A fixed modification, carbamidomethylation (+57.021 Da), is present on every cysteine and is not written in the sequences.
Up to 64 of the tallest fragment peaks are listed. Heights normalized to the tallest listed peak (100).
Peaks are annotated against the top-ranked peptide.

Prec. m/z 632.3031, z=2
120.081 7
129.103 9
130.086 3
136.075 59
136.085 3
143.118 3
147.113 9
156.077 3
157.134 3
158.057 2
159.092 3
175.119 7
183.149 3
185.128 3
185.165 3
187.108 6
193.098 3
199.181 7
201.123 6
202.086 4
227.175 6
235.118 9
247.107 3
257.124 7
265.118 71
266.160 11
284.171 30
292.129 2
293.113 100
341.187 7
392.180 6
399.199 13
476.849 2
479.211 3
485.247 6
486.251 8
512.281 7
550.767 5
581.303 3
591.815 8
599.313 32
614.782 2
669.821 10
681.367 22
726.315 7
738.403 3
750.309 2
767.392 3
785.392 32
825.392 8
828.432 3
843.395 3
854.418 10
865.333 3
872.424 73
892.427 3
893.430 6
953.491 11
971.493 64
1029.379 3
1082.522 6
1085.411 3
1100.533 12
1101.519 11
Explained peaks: 129.103: y1-H2O+; 130.086: y1-NH3+; 136.075: imm Y; 147.113: y1+; 159.092: imm W; 187.108: int(VS); 201.123: int(SL); 265.118: a2+; 266.160: y2-H2O+; 284.171: y2+; 293.113: b2+; 392.180: b3+; 399.199: y3+; 479.211: b4+; 486.251: y8++; 512.281: y4+; 550.767: y9++; 581.303: y5-H2O+; 599.313: y5+; 785.392: y6+; 854.418: y7-H2O+; 872.424: y7+; 953.491: y8-H2O+; 971.493: y8+; 1082.522: y9-H2O+; 1100.533: y9+
Leading candidate: YQ[Deamidated]VSWSLDHK
Est. probability: 0.99
Next best: none
PTMs: deamidation on Q2
Formula: C58H82N14O18
Precursor mass error: -1.2 ppm
Share of listed intensity explained: 76%
Source protein: Translocon-associated protein subunit delta (SSR4, P51571)
Location: 86-95
Protein's organism: Homo sapiens
Measured neutral mass: 1262.592 Da
Order not shown by the fragments: none

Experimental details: Material from Homo sapiens was analysed. Experimental condition: run type: fraction series; strain: HEK293; material: cells; fraction: 16. The protein sample was treated with trypsin for digestion. The data were collected using HCD fragmentation.